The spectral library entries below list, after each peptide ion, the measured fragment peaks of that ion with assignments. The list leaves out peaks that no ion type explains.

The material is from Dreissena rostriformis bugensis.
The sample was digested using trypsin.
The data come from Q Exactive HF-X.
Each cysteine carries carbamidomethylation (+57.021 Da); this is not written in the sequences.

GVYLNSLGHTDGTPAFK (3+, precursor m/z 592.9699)
110.072;20% [immonium H],
120.081;54% [immonium F],
129.102;100% [a2],
130.087;15% [y1-NH3],
136.076;100% [immonium Y],
143.117;17% [int. LG-CO],
147.113;29% [y1],
157.097;15% [b2],
171.113;13% [int. LG],
173.129;10% [int. SL-CO],
199.107;10% [int. TP],
201.124;10% [int. SL],
294.180;15% [y2],
320.160;10% [b3],
462.272;19% [y4],
672.828;10% [y13++],
673.334;16% [y13++ M+1],
836.411;12% [y8],
1030.497;11% [y10]
How sure: 99%

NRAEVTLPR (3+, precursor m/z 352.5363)
102.055;10% [immonium E],
136.589;6% [y2++],
158.092;8% [y1-NH3],
175.119;52% [y1],
187.144;18% [int. TL-CO],
215.139;6% [int. TL],
254.124;13% [b2-NH3],
254.159;5% [y2-H2O],
255.145;27% [y2-NH3],
271.151;15% [b2],
272.172;87% [y2],
314.191;6% [a3],
342.187;15% [b3],
385.255;26% [y3],
443.235;34% [a4],
454.203;8% [b4-NH3],
471.230;100% [b4],
486.303;62% [y4],
542.305;9% [a5],
570.299;18% [b5],
585.372;8% [y5],
643.354;6% [a6],
653.336;18% [b6-H2O],
671.350;8% [b6]
How sure: 99%

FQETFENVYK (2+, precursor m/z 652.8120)
101.071;9% [immonium Q],
120.081;100% [immonium F],
129.102;25% [y1-H2O],
136.076;19% [immonium Y],
147.113;18% [y1],
249.123;11% [int. TF],
259.108;15% [b2-NH3],
276.134;25% [b2],
310.177;15% [y2],
391.160;8% [int. FEN],
523.288;9% [y4],
570.275;7% [y9-H2O++],
799.399;8% [y6],
900.443;13% [y7],
1029.489;24% [y8]
How sure: 99%

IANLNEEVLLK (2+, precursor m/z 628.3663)
102.055;34% [immonium E],
129.102;100% [y1-H2O],
130.086;51% [y1-NH3],
147.112;81% [y1],
157.134;71% [a2],
185.129;81% [b2],
260.197;35% [y2],
299.172;66% [b3],
373.279;35% [y3],
844.475;67% [y7],
957.560;28% [y8],
1071.612;39% [y9]
How sure: 99%